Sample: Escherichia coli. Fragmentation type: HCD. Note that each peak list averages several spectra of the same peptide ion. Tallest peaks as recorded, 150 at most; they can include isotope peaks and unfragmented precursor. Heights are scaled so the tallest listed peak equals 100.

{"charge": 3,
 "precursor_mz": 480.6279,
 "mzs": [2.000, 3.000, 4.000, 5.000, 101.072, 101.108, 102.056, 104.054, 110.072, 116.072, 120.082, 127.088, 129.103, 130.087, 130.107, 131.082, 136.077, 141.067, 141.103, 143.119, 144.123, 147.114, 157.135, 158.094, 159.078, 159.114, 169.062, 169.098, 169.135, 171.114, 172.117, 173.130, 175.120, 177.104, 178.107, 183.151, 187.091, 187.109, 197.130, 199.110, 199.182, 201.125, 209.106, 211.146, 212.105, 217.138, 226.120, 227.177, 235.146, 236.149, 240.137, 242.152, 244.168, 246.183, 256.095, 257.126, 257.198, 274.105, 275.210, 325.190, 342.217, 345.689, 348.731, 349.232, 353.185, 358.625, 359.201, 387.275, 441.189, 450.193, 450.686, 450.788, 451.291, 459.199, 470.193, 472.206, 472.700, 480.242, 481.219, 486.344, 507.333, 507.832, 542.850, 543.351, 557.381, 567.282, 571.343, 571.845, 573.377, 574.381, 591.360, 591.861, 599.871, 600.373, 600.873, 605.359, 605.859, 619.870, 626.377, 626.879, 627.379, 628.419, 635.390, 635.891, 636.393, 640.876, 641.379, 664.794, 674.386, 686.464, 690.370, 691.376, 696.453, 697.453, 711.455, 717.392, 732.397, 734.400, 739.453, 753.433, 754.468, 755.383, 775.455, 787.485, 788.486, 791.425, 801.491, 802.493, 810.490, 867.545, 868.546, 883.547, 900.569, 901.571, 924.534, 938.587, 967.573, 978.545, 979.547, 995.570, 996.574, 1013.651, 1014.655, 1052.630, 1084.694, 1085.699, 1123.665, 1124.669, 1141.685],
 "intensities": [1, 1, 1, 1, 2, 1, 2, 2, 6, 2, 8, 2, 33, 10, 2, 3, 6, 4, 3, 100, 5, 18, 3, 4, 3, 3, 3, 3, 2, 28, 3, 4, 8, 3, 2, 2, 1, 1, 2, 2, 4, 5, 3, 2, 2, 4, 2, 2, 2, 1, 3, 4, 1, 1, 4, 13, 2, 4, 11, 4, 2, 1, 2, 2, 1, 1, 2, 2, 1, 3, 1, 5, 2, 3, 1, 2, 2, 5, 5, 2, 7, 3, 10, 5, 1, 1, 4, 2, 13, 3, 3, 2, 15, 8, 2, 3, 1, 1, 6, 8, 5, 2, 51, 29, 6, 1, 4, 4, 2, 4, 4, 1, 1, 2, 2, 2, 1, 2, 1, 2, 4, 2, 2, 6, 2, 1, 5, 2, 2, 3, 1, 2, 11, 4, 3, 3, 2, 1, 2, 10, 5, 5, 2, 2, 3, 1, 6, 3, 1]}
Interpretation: GIANALLNRLEKK
Estimated probability: 99%
Mods: none | Chemical formula: C63H114N20O18 | Calculated mass: 1438.8620 Da | Intensity explained: 59% | Bonds covered: 8 of 12 | Residues the ladder does not order: G1-I2, N8-E11
Peak annotations: 147.114 (y1), 275.210 (y2), 787.485 (y6), 900.569 (y7), 450.788 (y7++), 1013.651 (y8), 507.333 (y8++), 1084.694 (y9), 542.850 (y9++), 599.871 (y10++), 635.390 (y11++), 171.114 (b2), 242.152 (b3), 129.103 (y1-H2O), 130.087 (y1-NH3), 257.198 (y2-H2O), 883.547 (y7-NH3), 591.360 (y10-NH3++), 626.879 (y11-NH3++), 143.119 (a2), 199.182 (int. LL-CO), 227.177 (int. LL), 257.126 (int. ANA), 101.108 (K immonium), 102.056 (E immonium), 130.107 (y1-H2O isotope), 144.123 (a2 isotope), 172.117 (b2 isotope), 451.291 (y7++ isotope), 507.832 (y8++ isotope), 543.351 (y9++ isotope), 591.861 (y10-NH3++ isotope), 600.373 (y10++ isotope), 600.873 (y10++ 2nd isotope), 627.379 (y11-NH3++ isotope), 635.891 (y11++ isotope), 636.393 (y11++ 2nd isotope), 788.486 (y6 isotope), 901.571 (y7 isotope), 1014.655 (y8 isotope), 1085.699 (y9 isotope)